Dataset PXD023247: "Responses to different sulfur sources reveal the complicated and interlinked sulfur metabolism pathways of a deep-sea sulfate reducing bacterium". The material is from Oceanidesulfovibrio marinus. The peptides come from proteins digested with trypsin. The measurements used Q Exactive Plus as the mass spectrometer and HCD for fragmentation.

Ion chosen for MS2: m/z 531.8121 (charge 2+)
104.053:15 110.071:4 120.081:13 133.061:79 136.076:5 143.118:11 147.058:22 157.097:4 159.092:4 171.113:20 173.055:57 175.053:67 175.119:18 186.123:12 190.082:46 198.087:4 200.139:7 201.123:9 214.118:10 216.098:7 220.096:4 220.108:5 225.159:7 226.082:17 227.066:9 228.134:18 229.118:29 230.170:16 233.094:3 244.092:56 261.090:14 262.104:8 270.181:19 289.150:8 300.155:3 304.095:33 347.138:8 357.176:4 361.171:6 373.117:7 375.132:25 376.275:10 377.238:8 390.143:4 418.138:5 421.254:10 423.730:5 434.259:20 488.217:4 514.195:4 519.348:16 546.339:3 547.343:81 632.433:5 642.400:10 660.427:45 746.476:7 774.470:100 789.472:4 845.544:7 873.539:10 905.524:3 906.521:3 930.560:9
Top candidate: (+229.16)-FGIINVGN
Confidence in the match: very high, 99%
Not ruled out: -
Modified residues: a TMT 6/10/11-plex tag on the N-terminus | Formula: C46[13C]4H80N11[15N]O13 | Theoretical neutral mass: 1061.6072 Da | Precursor error: +2.3 ppm | Matched intensity: 56% | Cleavages seen: 7 of 7 | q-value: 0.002 | Organism: Oceanidesulfovibrio marinus | Precursor neutral mass: 1061.610 Da | Termini: one end was not made by the enzyme | Residues the ladder does not order: none
Ions assigned:
ion	m/z
F immonium	120.081
y1	133.061
int. GI-28	143.118
int. VG	157.097
int. GI	171.113
y2-17	173.055
int. NV-28	186.123
y2	190.082
int. IN-28	200.139
int. NV	214.118
int. IN	228.134
intact tag	230.170
y3	289.150
b1	377.238
b2	434.259
a3	519.348
b3	547.343
a4	632.433
b4	660.427
a5	746.476
b5	774.470
a6	845.544
b6	873.539
b7	930.560